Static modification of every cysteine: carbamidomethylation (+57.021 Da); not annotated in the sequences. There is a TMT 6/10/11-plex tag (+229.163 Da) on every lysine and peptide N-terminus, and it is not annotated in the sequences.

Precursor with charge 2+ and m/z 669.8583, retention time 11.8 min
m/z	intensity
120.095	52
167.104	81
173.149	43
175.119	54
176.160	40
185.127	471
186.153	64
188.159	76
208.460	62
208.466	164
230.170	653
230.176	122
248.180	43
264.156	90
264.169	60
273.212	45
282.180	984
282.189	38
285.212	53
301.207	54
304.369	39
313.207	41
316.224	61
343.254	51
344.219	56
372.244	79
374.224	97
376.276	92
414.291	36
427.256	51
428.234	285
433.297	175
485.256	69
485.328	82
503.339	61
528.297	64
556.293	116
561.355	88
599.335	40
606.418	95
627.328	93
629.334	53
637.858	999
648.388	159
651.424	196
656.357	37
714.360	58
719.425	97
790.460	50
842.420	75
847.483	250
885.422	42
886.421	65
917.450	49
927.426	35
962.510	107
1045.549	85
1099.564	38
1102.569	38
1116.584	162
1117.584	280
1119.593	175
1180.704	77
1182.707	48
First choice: M(ox)DGAASQGK
Conf.: 0.90
Theoretical neutral mass: 1337.7015 Da
Precursor error: +0.4 ppm
Matched intensity: 41%
From protein: GTP-binding protein Rheb (RHEB, Q15382)
Protein positions: 170-178
Protein's organism: Homo sapiens
Order not shown by the fragments: none
Assigned peaks:
120.095	52	?
167.104	81	?
173.149	43	?
175.119	54	?
176.160	40	?
185.127	471	?
186.153	64	?
188.159	76	?
208.460	62	?
208.466	164	?
230.170	653	cleaved tag
230.176	122	?
248.180	43	?
264.156	90	?
264.169	60	?
273.212	45	?
282.180	984	?
282.189	38	?
285.212	53	?
301.207	54	?
304.369	39	?
313.207	41	?
316.224	61	?
343.254	51	?
344.219	56	?
372.244	79	?
374.224	97	?
376.276	92	y1
414.291	36	?
427.256	51	?
428.234	285	b2-CH4SO
433.297	175	y2
485.256	69	b3-CH4SO
485.328	82	?
503.339	61	?
528.297	64	?
556.293	116	b4-CH4SO
561.355	88	y3
599.335	40	?
606.418	95	?
627.328	93	b5-CH4SO
629.334	53	?
637.858	999	precursor-CH4SO^2+
648.388	159	y4
651.424	196	?
656.357	37	?
714.360	58	b6-CH4SO
719.425	97	y5
790.460	50	y6
842.420	75	b7-CH4SO
847.483	250	y7
885.422	42	?
886.421	65	?
917.450	49	?
927.426	35	?
962.510	107	y8
1045.549	85	?
1099.564	38	?
1102.569	38	?
1116.584	162	?
1117.584	280	?
1119.593	175	?
1180.704	77	?
1182.707	48	?

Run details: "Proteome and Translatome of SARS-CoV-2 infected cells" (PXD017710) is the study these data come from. Sample organism: Homo sapiens. Sample details: run type: fraction series; material: cells; fraction: 4. Protein digestion was performed with trypsin. The measurements used Q Exactive HF as the mass spectrometer and HCD for fragmentation.